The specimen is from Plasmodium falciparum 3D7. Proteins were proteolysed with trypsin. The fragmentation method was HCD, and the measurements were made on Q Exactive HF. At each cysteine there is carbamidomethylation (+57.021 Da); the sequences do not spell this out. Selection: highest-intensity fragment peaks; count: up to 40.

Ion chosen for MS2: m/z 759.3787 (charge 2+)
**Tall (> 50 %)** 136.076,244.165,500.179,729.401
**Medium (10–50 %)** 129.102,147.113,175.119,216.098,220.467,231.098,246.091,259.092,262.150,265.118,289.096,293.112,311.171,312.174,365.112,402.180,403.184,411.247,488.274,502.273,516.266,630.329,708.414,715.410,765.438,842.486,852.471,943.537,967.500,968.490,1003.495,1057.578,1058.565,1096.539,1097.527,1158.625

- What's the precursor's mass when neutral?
  1516.743 Da, from (m/z − 1.00728) × 2.

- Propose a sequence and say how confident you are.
  MNNTNTIVQNNVR (prob. 99%)

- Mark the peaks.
  175.119 (y1); 246.091 (b2); 502.273 (y4); 630.329 (y5); 729.401 (y6); 842.486 (y7); 943.537 (y8); 1057.578 (y9); 1158.625 (y10)